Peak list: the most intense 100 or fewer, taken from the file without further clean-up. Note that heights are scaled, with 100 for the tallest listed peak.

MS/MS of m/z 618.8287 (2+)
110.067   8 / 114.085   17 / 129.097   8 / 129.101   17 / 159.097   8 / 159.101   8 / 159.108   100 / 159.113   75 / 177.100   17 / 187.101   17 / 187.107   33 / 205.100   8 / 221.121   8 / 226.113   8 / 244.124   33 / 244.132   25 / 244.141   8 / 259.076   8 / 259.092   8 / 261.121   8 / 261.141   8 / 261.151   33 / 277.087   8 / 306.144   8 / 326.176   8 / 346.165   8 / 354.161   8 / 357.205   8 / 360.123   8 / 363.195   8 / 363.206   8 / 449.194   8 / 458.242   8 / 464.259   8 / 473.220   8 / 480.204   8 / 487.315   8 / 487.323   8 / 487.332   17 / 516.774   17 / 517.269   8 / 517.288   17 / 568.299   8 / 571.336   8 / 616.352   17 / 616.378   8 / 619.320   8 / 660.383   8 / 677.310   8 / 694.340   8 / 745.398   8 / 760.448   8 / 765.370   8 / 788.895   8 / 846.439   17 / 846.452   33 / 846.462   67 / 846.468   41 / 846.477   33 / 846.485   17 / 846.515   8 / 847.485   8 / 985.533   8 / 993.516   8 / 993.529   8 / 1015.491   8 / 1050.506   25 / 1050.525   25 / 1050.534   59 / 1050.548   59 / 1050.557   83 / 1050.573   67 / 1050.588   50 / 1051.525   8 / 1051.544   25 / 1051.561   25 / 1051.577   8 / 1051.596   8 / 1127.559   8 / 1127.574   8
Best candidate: SVGFTEELLNK, secure, 99%
PTMs: none; Formula: C55H89N13O19; Calculated monoisotopic mass: 1235.6398 Da; Bonds covered: 7 of 10; Taxon: Chlamydomonas reinhardtii; Peptide ends: one end was not made by the enzyme
Peaks accounted for:
mz,ion
129.101,y1-H2O
159.113,a2
187.107,b2
244.132,b3
261.151,y2
306.144,int. GFT
473.220,int. TEEL
487.323,y4
516.774,y9-H2O^2
517.269,y9-NH3^2
616.378,y5
745.398,y6
846.452,y7
993.529,y8
1050.548,y9

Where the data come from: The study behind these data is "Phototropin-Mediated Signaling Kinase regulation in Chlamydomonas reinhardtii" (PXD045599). The analysed material came from Chlamydomonas reinhardtii. Digestion was done with trypsin. Spectra were acquired on TripleTOF 5600.